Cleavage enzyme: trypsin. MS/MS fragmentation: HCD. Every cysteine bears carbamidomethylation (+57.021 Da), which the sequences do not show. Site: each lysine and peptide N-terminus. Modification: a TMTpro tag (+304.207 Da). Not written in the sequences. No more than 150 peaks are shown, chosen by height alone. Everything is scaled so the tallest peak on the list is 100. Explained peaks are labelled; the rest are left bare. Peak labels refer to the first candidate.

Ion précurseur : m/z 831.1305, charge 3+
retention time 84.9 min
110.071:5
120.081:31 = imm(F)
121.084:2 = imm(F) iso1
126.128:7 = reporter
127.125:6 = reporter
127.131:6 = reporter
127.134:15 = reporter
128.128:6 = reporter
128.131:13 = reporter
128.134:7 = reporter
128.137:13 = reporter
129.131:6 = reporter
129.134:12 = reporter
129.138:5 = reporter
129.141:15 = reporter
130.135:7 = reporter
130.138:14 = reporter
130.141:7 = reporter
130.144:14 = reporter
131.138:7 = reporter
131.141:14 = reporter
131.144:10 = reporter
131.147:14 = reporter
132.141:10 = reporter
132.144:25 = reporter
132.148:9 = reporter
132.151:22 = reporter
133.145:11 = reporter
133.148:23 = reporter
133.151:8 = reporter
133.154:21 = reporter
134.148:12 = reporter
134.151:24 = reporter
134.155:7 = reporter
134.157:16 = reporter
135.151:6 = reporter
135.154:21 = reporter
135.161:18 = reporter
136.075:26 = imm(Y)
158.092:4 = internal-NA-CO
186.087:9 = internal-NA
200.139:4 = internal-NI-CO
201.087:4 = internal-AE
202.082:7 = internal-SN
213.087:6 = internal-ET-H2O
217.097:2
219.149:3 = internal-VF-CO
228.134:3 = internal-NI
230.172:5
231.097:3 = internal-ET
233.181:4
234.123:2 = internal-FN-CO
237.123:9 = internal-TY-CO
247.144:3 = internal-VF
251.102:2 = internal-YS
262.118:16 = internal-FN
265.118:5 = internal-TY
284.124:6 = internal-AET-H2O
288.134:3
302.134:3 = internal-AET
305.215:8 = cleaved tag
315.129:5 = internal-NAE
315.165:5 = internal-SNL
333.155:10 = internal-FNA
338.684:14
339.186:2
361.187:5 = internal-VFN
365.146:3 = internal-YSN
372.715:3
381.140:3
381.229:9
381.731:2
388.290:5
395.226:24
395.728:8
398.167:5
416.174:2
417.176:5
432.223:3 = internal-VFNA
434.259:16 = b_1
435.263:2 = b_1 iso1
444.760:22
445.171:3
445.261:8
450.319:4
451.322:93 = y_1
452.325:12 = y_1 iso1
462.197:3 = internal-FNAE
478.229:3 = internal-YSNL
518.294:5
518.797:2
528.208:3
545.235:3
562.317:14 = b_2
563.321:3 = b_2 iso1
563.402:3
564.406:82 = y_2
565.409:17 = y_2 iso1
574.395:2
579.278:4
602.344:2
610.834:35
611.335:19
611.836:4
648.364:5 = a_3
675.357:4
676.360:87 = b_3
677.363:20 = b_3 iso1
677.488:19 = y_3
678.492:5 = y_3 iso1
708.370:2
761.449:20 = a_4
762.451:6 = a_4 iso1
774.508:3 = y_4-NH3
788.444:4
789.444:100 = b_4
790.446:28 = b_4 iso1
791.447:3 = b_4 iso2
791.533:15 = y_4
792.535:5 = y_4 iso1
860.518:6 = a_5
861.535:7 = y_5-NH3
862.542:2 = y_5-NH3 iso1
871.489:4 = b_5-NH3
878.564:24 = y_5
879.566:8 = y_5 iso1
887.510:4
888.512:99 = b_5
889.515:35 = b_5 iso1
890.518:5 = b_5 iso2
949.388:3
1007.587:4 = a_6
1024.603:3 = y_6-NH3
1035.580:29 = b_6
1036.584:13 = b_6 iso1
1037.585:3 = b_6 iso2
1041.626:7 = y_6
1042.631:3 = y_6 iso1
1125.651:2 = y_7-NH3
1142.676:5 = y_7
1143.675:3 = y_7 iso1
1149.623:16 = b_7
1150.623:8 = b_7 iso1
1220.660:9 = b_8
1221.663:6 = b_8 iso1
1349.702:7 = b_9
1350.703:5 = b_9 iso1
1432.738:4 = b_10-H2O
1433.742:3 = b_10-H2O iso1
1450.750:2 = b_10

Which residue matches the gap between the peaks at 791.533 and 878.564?
The step is 87.031; serine (S) has residue mass 87.032 and matches it.

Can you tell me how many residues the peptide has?
Length: 16 residues.

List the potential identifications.
1. EQNIVFNAETYSNLIK (prob. 0.99)

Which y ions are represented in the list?
y1, y2, y3, y4, y5, y6 and y7.

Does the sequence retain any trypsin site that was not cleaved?
The peptide contains none.

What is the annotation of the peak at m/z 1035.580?
The identity of the m/z 1035.580 peak is b_6: the first 6 residues (EQNIVF), charge 1+.